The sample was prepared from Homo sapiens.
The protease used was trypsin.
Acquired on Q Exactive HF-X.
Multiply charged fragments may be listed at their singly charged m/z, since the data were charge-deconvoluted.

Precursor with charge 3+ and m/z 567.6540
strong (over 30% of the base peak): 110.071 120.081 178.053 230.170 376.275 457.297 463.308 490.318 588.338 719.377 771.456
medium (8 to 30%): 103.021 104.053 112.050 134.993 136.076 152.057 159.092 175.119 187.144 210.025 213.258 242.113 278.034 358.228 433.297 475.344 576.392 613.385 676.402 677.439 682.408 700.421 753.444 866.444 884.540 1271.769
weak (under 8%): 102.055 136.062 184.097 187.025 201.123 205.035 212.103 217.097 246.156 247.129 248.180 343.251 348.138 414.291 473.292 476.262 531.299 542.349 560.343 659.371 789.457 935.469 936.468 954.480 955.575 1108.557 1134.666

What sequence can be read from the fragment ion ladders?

In neutral form, the 3+ precursor at m/z 567.6540 has a mass of 1699.940 Da.

y series read C-terminus first; origin at water plus a proton (19.018):
y1 376.275: +357.257 = K(+229.16)
y2 463.308: +87.033 = S
y3 576.392: +113.084 = L/I
y4 677.439: +101.047 = T
Spacing between the final y ion and MH+: 1023.51 = residues not identified by this step

b ladder (N-terminus first), start = proton (1.007):
b1 358.228: +357.221 = Q with the terminal +229.16
b2 457.297: +99.069 = V
b3 588.338: +131.041 = M
b4 719.377: +131.039 = M
b5 866.444: +147.067 = F

Between the cleavages of b 866.444 and y 677.439, by the precursor mass: 158.07 = perhaps A + S, or G + T (order unknown)

So far the sequence reads [TMT6plex]-QVMMF[158.07]TLSK[TMT6plex], with masses in place of the unread parts. Any L could be I.

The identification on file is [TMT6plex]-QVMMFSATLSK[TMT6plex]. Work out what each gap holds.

158.07 = SA (calculated 158.069)
The whole peptide comes to 1699.941 Da, against 1699.940 measured.

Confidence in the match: 0.99
Explained peaks:
463.308	y2
588.338	b3
120.081	F immonium
719.377	b4
376.275	y1
230.170	cleaved tag
457.297	b2
576.392	y3
358.228	b1
677.439	y4
104.053	M immonium
866.444	b5
560.343	a3
201.123	int. LS
935.469	b6-H2O